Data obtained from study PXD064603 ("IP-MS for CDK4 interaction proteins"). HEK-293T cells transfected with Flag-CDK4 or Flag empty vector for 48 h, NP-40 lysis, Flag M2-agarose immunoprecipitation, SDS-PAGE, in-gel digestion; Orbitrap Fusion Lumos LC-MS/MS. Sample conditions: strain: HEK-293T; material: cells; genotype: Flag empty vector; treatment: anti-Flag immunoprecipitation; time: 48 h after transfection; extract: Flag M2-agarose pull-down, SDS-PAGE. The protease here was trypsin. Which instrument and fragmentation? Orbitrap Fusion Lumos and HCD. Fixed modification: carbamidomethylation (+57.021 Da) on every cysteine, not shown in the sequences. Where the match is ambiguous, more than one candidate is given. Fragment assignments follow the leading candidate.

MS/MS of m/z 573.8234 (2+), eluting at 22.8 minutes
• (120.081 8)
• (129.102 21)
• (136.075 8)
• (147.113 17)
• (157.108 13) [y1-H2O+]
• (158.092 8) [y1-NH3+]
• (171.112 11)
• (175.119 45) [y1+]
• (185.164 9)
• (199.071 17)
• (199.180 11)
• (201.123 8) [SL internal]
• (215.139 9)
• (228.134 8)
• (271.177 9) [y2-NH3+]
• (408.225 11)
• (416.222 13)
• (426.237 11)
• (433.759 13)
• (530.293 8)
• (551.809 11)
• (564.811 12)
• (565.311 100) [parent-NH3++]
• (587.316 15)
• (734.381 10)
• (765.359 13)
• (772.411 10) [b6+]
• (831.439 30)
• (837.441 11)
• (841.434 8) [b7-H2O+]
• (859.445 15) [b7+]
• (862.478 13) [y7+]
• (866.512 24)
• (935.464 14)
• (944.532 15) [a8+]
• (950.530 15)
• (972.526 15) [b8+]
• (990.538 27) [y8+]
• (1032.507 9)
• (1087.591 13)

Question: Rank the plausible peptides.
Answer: {"RQWTSLSLR": 0.99}

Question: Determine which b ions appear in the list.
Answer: b6, b7 and b8.